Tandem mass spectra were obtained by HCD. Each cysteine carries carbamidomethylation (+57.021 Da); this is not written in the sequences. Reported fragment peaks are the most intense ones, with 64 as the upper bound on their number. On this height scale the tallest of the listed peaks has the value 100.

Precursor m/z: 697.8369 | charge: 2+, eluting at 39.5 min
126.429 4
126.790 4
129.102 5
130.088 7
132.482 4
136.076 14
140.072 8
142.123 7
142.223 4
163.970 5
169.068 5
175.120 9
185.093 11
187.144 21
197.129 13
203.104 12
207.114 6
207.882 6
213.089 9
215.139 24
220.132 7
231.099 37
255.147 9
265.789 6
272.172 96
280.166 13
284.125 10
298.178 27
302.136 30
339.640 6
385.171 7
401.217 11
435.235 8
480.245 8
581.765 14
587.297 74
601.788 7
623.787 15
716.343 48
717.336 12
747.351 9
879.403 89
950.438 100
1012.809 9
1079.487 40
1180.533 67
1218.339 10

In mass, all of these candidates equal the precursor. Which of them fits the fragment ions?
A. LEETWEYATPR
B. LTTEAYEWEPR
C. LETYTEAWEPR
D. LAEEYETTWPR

Result: B, LTTEAYEWEPR. Matches among the b and y ions: 2 for A, 10 for B, 4 for C and 2 for D.

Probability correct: 0.99
Ion assignments:
mz,ion
175.120,y1
272.172,y2
401.217,y3
587.297,y4
716.343,y5
879.403,y6
950.438,y7
1079.487,y8
1180.533,y9
215.139,b2
255.147,y2-NH3
581.765,y9-H2O^2
197.129,b2-H2O
298.178,b3-H2O
187.144,a2
185.093,internal TT-H2O
203.104,internal TT
213.089,internal TE-H2O
231.099,internal TE
284.125,internal TEA-H2O
302.136,internal TEA
136.076,imm(Y)